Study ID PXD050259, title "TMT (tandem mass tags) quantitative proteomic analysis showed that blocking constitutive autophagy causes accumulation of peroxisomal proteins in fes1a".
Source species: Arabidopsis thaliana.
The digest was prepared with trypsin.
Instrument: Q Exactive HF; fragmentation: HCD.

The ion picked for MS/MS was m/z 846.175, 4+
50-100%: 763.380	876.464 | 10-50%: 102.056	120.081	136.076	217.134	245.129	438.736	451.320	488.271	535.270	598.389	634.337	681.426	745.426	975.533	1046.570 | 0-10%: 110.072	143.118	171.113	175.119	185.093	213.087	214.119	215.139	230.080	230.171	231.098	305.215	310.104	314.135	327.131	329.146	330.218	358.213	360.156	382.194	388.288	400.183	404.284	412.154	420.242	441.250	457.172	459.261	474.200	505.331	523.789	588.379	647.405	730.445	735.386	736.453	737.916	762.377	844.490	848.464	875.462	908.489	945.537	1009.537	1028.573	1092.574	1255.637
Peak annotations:
ion	m/z
Imm-E	102.056
Imm-F	120.081
Imm-Y	136.076
internal-VA-CO	143.118
internal-VA	171.113
internal-DP-CO	185.093
internal-DP	213.087
internal-VN	214.119
internal-IT	215.139
internal-PF-CO	217.134
internal-ND	230.080
internal-TE	231.098
internal-PF	245.129
tag ion	305.215
internal-NDP	327.131
internal-VND	329.146
internal-PFI	358.213
internal-DPF	360.156
internal-AVND	400.183
internal-YM[Oxidation]T	412.154
b1	420.242
y1	451.320
internal-PFIT	459.261
internal-NDPF	474.200
b2	535.270
y2	598.389
b3	634.337
y3-CH4SO	681.426
a4	735.386
y3	745.426
b4	763.380
y4-CH4SO	844.490
a5	848.464
b5	876.464
y4	908.489
y5-CH4SO	945.537
b6	975.533
y5	1009.537
b7	1046.570
y6-CH4SO	1092.574
y7-CH4SO	1255.637
Best match: [TMTpro]-DDVELVAVNDPFITTEYM[Oxidation]TYM[Oxidation]FK[TMTpro] (confident)
Modified residues: a TMTpro tag on the N-terminus, oxidation on M18, oxidation on M21 and a TMTpro tag on K23
Molecular formula: C141[13C]14H235N27[15N]4O48S2
Calculated mass: 3380.6693 Da
Bonds covered: 12 of 22
Measured neutral mass: 3380.671 Da